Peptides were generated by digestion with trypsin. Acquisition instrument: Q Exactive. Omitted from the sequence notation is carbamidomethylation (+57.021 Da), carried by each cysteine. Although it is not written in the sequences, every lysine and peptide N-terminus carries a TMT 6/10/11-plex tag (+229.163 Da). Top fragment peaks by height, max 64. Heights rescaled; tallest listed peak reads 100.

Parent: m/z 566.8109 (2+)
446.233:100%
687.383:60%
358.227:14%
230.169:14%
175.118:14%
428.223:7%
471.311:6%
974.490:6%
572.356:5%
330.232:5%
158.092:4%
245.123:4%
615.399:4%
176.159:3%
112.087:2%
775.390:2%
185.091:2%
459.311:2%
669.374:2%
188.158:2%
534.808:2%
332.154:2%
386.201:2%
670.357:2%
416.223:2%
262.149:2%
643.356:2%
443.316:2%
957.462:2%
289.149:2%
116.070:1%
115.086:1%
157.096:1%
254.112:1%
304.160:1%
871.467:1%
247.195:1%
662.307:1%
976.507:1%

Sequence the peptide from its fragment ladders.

Precursor at m/z 566.8109 and 2+, hence neutral mass 1131.607 Da.

We read the y series from the C-terminus, starting from water plus a proton (19.018):
y1 175.118: +156.100 = R
y2 262.149: +87.031 = S
y4 446.233: +184.084 = tentatively P + S, order unknown
y6 662.307: +216.074 = tentatively D + T, or E + S, order unknown
y7 775.390: +113.083 = L/I
End of the y ladder to MH+: 357.22 = Q with the terminal +229.16

b series read N-terminus first; origin at a proton (1.007):
b1 358.227: +357.220 = Q with the terminal +229.16
b2 471.311: +113.084 = L/I
b3 572.356: +101.045 = T
b4 687.383: +115.027 = D
b6 871.467: +184.084 = tentatively P + S, order unknown
Subtract the last b ion from the whole peptide (MH+, less water): 243.14 = tentatively R + S, order unknown

From these steps alone: QLTD[gap 184.084]SR. L is written for L/I.

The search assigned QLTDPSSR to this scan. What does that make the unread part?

The gap of 184.084 is PS, calculated 184.085.
Peptide mass: 1131.609 Da (calculated).

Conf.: 99%
What each peak is: 112.087 = imm R-NH3 | 157.096 = PS-CO internal | 158.092 = y1-NH3 | 175.118 = y1 | 185.091 = PS internal | 230.169 = intact tag | 245.123 = y2-NH3 | 262.149 = y2 | 330.232 = a1 | 332.154 = y3-NH3 | 358.227 = b1 | 428.223 = y4-H2O | 443.316 = a2 | 446.233 = y4 | 471.311 = b2 | 572.356 = b3 | 662.307 = y6 | 669.374 = b4-H2O | 670.357 = b4-NH3 | 687.383 = b4 | 775.390 = y7 | 871.467 = b6